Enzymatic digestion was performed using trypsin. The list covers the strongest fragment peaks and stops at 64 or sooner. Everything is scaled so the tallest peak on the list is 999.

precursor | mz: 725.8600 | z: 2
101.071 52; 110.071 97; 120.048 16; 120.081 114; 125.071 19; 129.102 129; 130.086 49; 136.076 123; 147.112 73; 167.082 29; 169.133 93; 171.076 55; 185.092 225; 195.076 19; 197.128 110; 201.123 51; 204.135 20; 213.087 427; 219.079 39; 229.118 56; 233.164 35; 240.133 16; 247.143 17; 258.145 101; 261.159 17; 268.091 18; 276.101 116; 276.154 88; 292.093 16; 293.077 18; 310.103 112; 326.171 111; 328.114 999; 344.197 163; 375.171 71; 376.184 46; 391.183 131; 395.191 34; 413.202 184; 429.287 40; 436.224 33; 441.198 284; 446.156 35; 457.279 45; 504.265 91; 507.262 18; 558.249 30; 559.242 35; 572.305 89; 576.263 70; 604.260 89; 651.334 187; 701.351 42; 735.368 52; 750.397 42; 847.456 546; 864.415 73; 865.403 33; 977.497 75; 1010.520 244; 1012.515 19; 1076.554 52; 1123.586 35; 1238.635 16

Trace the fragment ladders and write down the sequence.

A neutral mass of 1449.705 Da follows from the precursor at m/z 725.8600 with charge 2+.

y series, read from the C-terminus, beginning at water plus a proton (19.018):
y1 147.112: +128.094 = K
y2 276.154: +129.042 = E
y3 391.183: +115.029 = D
y4 504.265: +113.082 = L/I
y5 651.334: +147.069 = F
y6 750.397: +99.063 = V
y7 847.456: +97.059 = P
y8 1010.520: +163.064 = Y
y10 1238.635: +228.115 = a gap, perhaps D + L/I, or E + V
From the final y ion to the full peptide (MH+): 212.08 = a gap, perhaps D + P

b series (read from the N-terminus; start 1.007, a proton):
b2 213.087: +212.080 = a gap, perhaps D + P
b3 328.114: +115.027 = D
b4 441.198: +113.084 = L/I
b5 604.260: +163.062 = Y

These singly charged ions give only part of the sequence: {212.080}DLYPVFLDEK. Any L could be I.

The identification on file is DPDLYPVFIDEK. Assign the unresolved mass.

DP weighs 212.080, for the gap of 212.080.
The peptide's calculated mass is 1449.703 Da.

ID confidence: 99%
Fragment matches:
m/z 120.081: Imm-F
m/z 129.102: y1-H2O
m/z 130.086: y1-NH3
m/z 136.076: Imm-Y
m/z 147.112: y1
m/z 169.133: int PV-CO
m/z 185.092: a2
m/z 195.076: b2-H2O
m/z 197.128: int PV
m/z 201.123: int DL-CO
m/z 213.087: b2
m/z 229.118: int DL
m/z 233.164: int FI-CO
m/z 247.143: int VF
m/z 258.145: y2-H2O
m/z 261.159: int FI
m/z 276.154: y2
m/z 310.103: b3-H2O
m/z 326.171: int PDL
m/z 328.114: b3
m/z 344.197: int PVF
m/z 376.184: int FID
m/z 391.183: y3
m/z 413.202: a4
m/z 441.198: b4
m/z 457.279: int PVFI
m/z 504.265: y4
m/z 507.262: int YPVF
m/z 572.305: int PVFID
m/z 576.263: a5
m/z 604.260: b5
m/z 651.334: y5
m/z 701.351: int PVFIDE
m/z 750.397: y6
m/z 847.456: y7
m/z 1010.520: y8
m/z 1238.635: y10